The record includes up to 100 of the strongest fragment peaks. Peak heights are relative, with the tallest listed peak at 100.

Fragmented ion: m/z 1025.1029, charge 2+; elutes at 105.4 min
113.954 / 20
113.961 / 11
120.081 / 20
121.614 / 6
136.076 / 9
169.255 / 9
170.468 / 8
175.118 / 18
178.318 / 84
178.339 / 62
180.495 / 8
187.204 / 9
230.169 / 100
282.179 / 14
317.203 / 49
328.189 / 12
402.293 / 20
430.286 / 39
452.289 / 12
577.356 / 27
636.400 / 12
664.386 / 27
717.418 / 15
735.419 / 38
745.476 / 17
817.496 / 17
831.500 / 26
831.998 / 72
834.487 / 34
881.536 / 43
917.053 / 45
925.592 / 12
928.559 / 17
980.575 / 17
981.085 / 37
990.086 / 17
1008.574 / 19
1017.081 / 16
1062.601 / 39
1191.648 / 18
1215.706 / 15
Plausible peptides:
* (+229.16)-SIFSAVLDELK(+229.16)VAQA	99%
Modified residues: a TMT 6/10/11-plex tag on the N-terminus and a TMT 6/10/11-plex tag on K11
Chemical formula: C88[13C]8H159N19[15N]2O27
Precursor mass error: -0.5 ppm
Explained intensity: 50%
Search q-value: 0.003
Protein's organism: Homo sapiens
Observed mass: 2048.191 Da
Specificity: one end was not made by the enzyme
Order taken from the database: L7-D8, V12-Q14
Annotated peaks: tag ion = 230.169; b1+ = 317.203; b8+ = 1062.601; b2+ = 430.286; b5+ = 735.419; b14++ isotope = 981.085; b6+ = 834.487; b4+ = 664.386; b3+ = 577.356; b11++ = 831.500; F immonium = 120.081; a2+ = 402.293; b9+ = 1191.648; b14++ = 980.575; y5+ = 745.476; y9+ = 1215.706; b5-H2O+ = 717.418; internal VLD = 328.189

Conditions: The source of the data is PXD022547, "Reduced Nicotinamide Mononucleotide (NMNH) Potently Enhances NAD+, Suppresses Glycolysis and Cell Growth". The material is from Homo sapiens. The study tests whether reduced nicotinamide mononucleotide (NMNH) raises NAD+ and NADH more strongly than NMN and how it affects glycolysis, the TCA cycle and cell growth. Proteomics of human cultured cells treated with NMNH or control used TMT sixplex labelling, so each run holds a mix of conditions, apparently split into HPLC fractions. Experimental condition: material: cultured cells. enzyme=trypsin. Fragmentation by HCD; spectra measured on Orbitrap Fusion Lumos.